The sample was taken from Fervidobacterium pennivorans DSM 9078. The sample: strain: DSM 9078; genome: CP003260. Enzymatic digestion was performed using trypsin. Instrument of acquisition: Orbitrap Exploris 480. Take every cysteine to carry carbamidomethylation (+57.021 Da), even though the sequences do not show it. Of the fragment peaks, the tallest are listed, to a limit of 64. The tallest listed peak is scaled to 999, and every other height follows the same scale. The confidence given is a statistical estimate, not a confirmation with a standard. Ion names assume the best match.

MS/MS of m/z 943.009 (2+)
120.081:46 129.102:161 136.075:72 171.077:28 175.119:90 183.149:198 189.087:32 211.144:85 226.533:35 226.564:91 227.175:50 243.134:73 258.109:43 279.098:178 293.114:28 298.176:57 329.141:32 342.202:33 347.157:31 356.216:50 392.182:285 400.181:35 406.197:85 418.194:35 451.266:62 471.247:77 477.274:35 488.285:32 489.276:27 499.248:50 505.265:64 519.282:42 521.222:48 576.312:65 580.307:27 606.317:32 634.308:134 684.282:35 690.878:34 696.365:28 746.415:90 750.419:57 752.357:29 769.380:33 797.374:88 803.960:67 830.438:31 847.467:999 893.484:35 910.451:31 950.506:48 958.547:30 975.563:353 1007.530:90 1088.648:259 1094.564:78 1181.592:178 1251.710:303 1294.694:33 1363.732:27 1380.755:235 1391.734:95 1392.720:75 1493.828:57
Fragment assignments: 175.119 [y1], 451.266 [y3], 580.307 [y4], 750.419 [y6], 847.467 [y7], 975.563 [y8], 488.285 [y8++], 1088.648 [y9], 1251.710 [y10], 1380.755 [y11], 690.878 [y11++], 1493.828 [y12], 803.960 [y13++], 279.098 [b2], 392.182 [b3], 505.265 [b4], 634.308 [b5], 797.374 [b6], 910.451 [b7], 830.438 [y7-NH3], 1363.732 [y11-NH3], 477.274 [a4], 606.317 [a5], 769.380 [a6], 227.175 [internal LL], 243.134 [internal LE], 293.114 [internal EY], 342.202 [internal DLL], 356.216 [internal LLE], 406.197 [internal LEY], 471.247 [internal DLLE], 519.282 [internal LLEY], 136.075 [imm. Y]
Potential peptides:
1. YDLLEYLKPGIELYR (99%)
Mods: none
Molecular formula: C90H137N19O25
Share of listed intensity explained: 67%
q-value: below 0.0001
Organism: Fervidobacterium pennivorans
Measured neutral mass: 1884.003 Da
Order not fixed by the main ion series: Y1-D2, G10-I11, L13-Y14